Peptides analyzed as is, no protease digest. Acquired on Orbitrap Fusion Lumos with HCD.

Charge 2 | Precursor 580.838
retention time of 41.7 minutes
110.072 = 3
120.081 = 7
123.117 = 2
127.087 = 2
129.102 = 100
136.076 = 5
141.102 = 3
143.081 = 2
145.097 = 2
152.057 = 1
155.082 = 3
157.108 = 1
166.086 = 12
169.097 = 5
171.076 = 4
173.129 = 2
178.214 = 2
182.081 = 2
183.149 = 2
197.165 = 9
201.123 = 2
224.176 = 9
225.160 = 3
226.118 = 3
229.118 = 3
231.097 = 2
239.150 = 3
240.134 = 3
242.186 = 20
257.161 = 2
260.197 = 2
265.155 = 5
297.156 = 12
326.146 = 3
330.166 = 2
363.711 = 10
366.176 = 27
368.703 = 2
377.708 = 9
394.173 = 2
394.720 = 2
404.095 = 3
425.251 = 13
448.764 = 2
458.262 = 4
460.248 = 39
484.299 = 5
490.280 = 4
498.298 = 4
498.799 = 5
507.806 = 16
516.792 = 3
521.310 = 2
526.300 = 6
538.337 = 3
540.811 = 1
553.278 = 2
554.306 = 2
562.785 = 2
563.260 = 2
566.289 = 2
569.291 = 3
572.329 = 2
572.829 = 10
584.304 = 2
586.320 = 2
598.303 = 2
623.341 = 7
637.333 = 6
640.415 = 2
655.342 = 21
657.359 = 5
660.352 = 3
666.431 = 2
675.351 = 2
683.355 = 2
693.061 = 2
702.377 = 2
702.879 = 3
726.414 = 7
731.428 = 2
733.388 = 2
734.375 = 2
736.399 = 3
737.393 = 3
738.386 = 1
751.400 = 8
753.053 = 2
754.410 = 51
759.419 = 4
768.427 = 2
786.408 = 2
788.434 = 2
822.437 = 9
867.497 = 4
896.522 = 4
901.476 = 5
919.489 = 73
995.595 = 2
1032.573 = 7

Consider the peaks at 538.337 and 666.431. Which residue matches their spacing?
Observed 128.094, residue mass 128.095, matched to lysine (K).

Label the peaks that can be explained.
mz,ion
120.081,imm(F)
166.086,y1
224.176,b2-H2O
225.160,b2-NH3
242.186,b2
265.155,y2
297.156,int PAQ
330.166,int TEV
425.251,int PAQK
448.764,b8 2+
458.262,int KTEV
460.248,y8 2+
498.298,b9 2+
498.799,b9 2+ isotope
516.792,y9 2+
521.310,b5-NH3
526.300,int PAQKT
538.337,b5
572.329,parent-NH3 2+
623.341,y5
655.342,int PAQKTE
666.431,b6
733.388,y6-H2O
734.375,y6-NH3
751.400,y6
822.437,y7
896.522,b8
901.476,y8-H2O
919.489,y8
995.595,b9
1032.573,y9

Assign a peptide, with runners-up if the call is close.
KLPAQKTEVF
Confidence: near certain, 99%

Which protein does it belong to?
Xanthine dehydrogenase/oxidase (XDH, P47989), residues 318 to 327.

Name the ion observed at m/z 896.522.
m/z 896.522 is identified as b8, representing the first 8 residues (KLPAQKTE), charge 1+.